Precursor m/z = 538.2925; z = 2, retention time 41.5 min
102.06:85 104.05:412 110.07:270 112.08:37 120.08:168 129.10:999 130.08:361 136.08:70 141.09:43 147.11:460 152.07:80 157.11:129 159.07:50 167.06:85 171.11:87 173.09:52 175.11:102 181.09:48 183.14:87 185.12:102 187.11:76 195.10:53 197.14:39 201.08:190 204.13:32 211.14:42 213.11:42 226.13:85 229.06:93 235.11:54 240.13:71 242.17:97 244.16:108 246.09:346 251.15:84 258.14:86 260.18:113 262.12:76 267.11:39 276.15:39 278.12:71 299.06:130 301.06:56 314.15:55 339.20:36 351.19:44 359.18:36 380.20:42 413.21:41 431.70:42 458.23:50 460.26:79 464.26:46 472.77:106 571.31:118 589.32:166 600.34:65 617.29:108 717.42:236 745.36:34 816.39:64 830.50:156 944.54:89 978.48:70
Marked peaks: 147.11 = y1; 589.32 = y5; 717.42 = y6; 830.50 = y7; 944.54 = y8; 472.77 = y8^2; 246.09 = b2; 359.18 = b3; 745.36 = b6; 816.39 = b7; 129.10 = y1-18; 130.08 = y1-17; 571.31 = y5-18; 464.26 = y8-17^2; 229.06 = b2-17; 458.23 = int KEEA; 102.06 = E immonium; 104.05 = M immonium
Peptide: MNLKEEALK [near certain, 99%]
Modifications: none | Monoisotopic mass: 1074.5743 Da | Precursor error: -3.6 ppm | Cleavages seen: 7 of 8 | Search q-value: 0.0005

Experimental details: Sample source (organism): Campylobacter jejuni subsp. jejuni 81116. Recorded for this sample: strain: 81116; genome: CP000814; material: cells; extract: periplasmic proteins (osmotic shock, TCA precipitation); medium: BHI with 5% fetal bovine serum; time: 16-18 h; setting: microaerobic, 37 °C. Peptides were generated by digestion with trypsin. The data come from Q Exactive.